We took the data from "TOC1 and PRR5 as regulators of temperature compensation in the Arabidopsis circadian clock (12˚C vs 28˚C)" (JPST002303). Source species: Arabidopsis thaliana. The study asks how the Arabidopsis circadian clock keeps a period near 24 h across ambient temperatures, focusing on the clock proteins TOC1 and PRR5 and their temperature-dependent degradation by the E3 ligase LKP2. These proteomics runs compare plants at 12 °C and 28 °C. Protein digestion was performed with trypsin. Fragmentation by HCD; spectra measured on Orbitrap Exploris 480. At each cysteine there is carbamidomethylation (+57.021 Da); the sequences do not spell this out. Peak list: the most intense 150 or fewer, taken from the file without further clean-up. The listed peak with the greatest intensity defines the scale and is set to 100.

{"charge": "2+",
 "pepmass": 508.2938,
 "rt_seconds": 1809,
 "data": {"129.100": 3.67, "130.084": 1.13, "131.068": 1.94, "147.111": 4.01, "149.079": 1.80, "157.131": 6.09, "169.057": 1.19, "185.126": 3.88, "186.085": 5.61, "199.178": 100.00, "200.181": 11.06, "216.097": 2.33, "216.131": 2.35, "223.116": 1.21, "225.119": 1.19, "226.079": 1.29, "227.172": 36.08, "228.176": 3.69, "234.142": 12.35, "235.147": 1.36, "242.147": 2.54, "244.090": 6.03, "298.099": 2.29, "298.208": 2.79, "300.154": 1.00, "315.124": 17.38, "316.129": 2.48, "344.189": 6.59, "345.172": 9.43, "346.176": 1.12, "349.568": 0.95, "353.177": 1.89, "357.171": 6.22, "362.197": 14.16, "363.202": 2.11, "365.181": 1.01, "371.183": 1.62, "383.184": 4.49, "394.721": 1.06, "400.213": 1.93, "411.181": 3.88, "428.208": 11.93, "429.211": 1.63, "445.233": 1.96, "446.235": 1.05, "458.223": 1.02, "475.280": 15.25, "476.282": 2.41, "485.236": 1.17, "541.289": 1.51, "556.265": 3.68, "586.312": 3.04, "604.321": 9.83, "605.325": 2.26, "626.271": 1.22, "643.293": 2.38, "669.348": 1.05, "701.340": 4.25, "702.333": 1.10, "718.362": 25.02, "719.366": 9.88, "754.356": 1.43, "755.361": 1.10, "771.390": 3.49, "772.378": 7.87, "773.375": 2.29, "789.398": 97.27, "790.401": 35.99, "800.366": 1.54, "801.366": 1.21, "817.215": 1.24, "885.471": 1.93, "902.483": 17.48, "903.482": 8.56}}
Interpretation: LLANELQSK - very high
Mods: none
Molecular formula: C44H78N12O15
Calculated monoisotopic mass: 1014.5710 Da
Precursor mass error: +2.1 ppm
Bond coverage: 8 of 8
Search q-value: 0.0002
Precursor neutral mass: 1014.573 Da
Residues whose order the peaks leave open: none
Labelled peaks:
m/z 199.178: a2+
m/z 789.398: y7+
m/z 227.172: b2+
m/z 790.401: y7+ 13C
m/z 718.362: y6+
m/z 902.483: y8+
m/z 315.124: int ANE
m/z 475.280: y4+
m/z 362.197: y3+
m/z 234.142: y2+
m/z 428.208: int LANE
m/z 200.181: a2+ 13C
m/z 719.366: y6+ 13C
m/z 604.321: y5+
m/z 345.172: y3-NH3+
m/z 903.482: y8+ 13C
m/z 772.378: y7-NH3+
m/z 344.189: y3-H2O+
m/z 357.171: int NEL
m/z 157.131: int LA-CO
m/z 244.090: int NE
m/z 186.085: int AN
m/z 701.340: y6-NH3+
m/z 147.111: y1+
m/z 185.126: int LA
m/z 228.176: b2+ 13C
m/z 129.100: y1-H2O+
m/z 771.390: y7-H2O+
m/z 586.312: y5-H2O+
m/z 298.208: b3+
m/z 242.147: int LQ
m/z 316.129: int ANE 13C
m/z 476.282: y4+ 13C
m/z 216.131: y2-H2O+
m/z 216.097: int QS
m/z 773.375: y7-NH3+ 13C
m/z 605.325: y5+ 13C
m/z 363.202: y3+ 13C
m/z 429.211: int LANE 13C
m/z 541.289: b5+
m/z 235.147: y2+ 13C
m/z 226.079: int NE-H2O
m/z 130.084: y1-NH3+
m/z 346.176: y3-NH3+ 13C